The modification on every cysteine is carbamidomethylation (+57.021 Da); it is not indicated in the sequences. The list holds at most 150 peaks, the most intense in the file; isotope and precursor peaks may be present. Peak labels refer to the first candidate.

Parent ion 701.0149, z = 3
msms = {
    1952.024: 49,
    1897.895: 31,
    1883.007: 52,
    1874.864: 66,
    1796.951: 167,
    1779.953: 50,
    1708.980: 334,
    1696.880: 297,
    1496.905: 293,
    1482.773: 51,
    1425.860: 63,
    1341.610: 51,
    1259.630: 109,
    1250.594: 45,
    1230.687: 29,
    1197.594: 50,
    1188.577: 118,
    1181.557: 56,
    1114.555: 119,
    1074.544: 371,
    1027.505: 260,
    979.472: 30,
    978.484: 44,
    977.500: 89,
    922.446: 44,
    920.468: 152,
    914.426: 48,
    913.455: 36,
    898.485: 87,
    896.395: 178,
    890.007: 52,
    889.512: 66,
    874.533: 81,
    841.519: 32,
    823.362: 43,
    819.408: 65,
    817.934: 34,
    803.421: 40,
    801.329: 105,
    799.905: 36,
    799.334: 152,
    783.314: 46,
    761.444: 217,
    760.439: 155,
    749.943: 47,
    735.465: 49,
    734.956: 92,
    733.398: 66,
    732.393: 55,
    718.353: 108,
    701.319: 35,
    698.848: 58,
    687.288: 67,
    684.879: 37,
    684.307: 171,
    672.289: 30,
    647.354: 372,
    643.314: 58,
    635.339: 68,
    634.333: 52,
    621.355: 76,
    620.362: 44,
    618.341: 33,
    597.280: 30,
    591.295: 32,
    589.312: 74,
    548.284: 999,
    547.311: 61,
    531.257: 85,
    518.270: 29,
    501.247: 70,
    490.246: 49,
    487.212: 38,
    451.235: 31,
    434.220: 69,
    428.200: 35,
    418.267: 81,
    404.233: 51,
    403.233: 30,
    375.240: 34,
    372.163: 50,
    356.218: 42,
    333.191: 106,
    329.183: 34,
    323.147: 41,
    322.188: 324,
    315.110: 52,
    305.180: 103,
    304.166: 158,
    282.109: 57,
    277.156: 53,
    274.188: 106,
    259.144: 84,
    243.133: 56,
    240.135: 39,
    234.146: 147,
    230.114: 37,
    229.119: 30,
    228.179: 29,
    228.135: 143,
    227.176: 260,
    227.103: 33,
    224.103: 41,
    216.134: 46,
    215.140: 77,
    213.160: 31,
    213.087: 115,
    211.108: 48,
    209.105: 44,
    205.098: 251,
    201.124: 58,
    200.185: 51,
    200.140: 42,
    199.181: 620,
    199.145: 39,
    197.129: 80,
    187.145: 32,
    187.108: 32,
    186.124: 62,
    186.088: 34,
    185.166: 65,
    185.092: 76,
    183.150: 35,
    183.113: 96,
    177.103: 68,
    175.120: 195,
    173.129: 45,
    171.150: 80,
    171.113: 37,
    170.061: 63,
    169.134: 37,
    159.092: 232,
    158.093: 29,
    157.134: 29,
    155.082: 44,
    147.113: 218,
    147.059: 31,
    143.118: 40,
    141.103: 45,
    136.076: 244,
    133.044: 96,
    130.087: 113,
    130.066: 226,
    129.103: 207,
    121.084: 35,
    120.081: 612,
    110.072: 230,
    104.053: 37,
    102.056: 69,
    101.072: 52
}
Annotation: 102.056 = imm E; 110.072 = imm H; 120.081 = imm F; 121.084 = imm F isotope; 133.044 = imm C(cam); 136.076 = imm Y; 155.082 = int(PG); 158.093 = y1-NH3; 159.092 = imm W; 169.134 = int(VP-CO); 175.120 = y1; 185.166 = int(IV-CO); 186.088 = int(AN); 197.129 = int(VP); 199.181 = a2; 200.185 = a2 isotope; 209.105 = int(HA); 213.160 = int(IV); 215.140 = int(LE-CO); 227.103 = int(PE); 227.176 = b2; 228.179 = b2 isotope; 243.133 = int(LE); 322.188 = y2; 323.147 = int(HAN); 356.218 = b3; 428.200 = int(PGCI); 451.235 = y3; 487.212 = int(WYH); 531.257 = y4-NH3; 548.284 = y4; 591.295 = b10++; 647.354 = y5; 698.848 = y12++; 760.439 = y6; 913.455 = b7; 920.468 = y7; 977.500 = y8; 1027.505 = b8; 1074.544 = y9; 1188.577 = y10; 1259.630 = y11; 1341.610 = b11; 1874.864 = y15
Suggested sequence: LLEWYHANPGCIVPEFR - 0.99
Theoretical neutral mass: 2100.0251 Da
Precursor error: -1.1 ppm
Share of listed intensity explained: 45%
Bond coverage: 14 of 16
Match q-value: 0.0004
Protein match: methionine--tRNA ligase (Tb10.70.6470, Q38C91)
Position in protein: 416-432
Organism: Trypanosoma brucei
Residues whose order the peaks leave open: W4-Y5

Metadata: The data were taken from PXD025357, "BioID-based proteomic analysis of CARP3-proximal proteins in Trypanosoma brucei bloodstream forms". The sample was obtained from Trypanosoma brucei. Conditions of this sample: material: cells; time: bloodstream form. Protease used: trypsin. The instrument in this experiment was Q Exactive. The peak lists were processed by MaxQuant, which moves fragments of known charge to their 1+ m/z.